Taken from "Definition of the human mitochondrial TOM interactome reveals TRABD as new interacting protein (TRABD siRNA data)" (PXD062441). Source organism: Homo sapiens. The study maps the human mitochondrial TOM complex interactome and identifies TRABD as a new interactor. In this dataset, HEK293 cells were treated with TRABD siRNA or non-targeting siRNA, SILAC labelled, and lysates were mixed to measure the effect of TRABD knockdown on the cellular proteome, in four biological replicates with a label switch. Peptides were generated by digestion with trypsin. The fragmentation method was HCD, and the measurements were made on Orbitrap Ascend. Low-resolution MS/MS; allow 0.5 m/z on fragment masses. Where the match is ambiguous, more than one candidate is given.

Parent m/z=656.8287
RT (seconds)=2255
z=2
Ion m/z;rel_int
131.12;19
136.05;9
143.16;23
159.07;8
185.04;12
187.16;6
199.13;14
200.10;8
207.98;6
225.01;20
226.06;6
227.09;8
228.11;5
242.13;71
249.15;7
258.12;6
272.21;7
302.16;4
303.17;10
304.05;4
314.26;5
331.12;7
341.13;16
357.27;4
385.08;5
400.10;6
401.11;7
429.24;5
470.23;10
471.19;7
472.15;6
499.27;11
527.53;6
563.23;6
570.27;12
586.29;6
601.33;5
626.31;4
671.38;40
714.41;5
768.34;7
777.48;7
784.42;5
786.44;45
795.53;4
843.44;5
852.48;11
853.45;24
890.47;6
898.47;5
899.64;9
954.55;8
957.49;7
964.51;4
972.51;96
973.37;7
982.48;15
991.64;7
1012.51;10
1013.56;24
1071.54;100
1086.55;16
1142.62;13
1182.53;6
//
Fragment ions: 159.07 immonium W, 185.04 y1, 225.01 b2-NH3, 242.13 b2, 314.26 y2, 341.13 b3, 499.27 y4, 570.27 y5, 671.38 y6, 768.34 y7-H2O, 786.44 y7, 843.44 a8, 853.45 b8-H2O, 954.55 y8-H2O, 972.51 y8, 973.37 y8 isotope, 982.48 b9-NH3, 1071.54 y9, 1182.53 y10-NH3
Assignment: LQVWDTAGQER(+10)
ID confidence: 99%
Alternatives: -
Precursor error: -1.4 ppm
Share of listed intensity explained: 59%
Cleavages seen: 8 of 10
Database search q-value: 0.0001
Protein: Ras-related protein Rab-13 (RAB13, P51153)
Position in protein: 59-69
Organism: Homo sapiens
Residues the ladder does not order: L1-Q2, G8-Q9